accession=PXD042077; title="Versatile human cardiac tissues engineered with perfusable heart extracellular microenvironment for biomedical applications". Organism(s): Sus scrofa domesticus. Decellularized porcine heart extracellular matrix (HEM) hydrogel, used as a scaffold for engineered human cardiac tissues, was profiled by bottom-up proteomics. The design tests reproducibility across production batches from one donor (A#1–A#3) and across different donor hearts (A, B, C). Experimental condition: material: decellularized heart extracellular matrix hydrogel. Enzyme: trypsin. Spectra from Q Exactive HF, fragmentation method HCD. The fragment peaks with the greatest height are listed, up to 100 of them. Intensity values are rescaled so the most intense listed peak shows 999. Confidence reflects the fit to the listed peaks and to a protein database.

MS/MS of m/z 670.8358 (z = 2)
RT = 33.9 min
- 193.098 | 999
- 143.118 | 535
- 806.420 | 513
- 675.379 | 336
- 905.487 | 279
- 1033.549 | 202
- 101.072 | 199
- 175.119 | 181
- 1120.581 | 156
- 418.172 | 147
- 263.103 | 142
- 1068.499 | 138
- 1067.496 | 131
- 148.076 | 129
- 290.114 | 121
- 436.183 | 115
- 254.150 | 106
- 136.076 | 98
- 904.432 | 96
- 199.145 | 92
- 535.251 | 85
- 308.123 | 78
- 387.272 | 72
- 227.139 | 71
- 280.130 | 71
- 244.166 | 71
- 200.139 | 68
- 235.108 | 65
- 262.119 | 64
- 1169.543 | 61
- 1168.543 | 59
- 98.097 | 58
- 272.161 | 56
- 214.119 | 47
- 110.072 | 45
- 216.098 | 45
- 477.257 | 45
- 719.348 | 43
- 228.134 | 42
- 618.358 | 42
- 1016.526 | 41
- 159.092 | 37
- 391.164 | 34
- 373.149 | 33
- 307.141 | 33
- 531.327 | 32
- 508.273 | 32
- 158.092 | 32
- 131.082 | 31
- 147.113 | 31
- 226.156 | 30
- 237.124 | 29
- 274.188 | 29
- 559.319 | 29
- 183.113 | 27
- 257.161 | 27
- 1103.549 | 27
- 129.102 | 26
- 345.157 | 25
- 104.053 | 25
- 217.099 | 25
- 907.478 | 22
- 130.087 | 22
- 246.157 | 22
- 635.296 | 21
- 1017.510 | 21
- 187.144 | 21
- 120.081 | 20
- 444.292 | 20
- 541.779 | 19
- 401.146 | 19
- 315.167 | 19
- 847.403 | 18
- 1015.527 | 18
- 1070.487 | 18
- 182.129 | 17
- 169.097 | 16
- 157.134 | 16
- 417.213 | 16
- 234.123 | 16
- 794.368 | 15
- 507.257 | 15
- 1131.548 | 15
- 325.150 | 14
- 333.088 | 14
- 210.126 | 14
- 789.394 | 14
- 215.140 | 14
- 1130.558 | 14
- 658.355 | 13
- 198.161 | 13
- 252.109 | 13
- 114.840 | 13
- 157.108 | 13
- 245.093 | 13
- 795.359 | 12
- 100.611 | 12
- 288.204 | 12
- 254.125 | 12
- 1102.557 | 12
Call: [Carbamidomethyl]-YSQVMGSSGIVR
Confidence: 85%
Chemical formula: C56H93N17O19S | Calculated monoisotopic mass: 1339.6554 Da | Precursor mass error: +1.2 ppm | Bonds covered: 11 of 11 | Order taken from the database: none
Interpreted peaks: 175.119 [y1] | 274.188 [y2] | 387.272 [y3] | 444.292 [y4] | 531.327 [y5] | 618.358 [y6] | 675.379 [y7] | 806.420 [y8] | 905.487 [y9] | 1033.549 [y10] | 1120.581 [y11] | 308.123 [b2] | 436.183 [b3] | 535.251 [b4] | 157.108 [y1-H2O] | 158.092 [y1-NH3] | 257.161 [y2-NH3] | 658.355 [y7-NH3] | 789.394 [y8-NH3] | 1016.526 [y10-NH3] | 508.273 [y10-H2O^2] | 1103.549 [y11-NH3] | 290.114 [b2-H2O] | 418.172 [b3-H2O] | 193.098 [a1] | 280.130 [a2] | 507.257 [a4] | 200.139 [int(QV-CO)] | 216.098 [int(SQ)] | 228.134 [int(QV)] | 315.167 [int(SQV)] | 101.072 [imm(Q)] | 104.053 [imm(M)] | 136.076 [imm(Y)]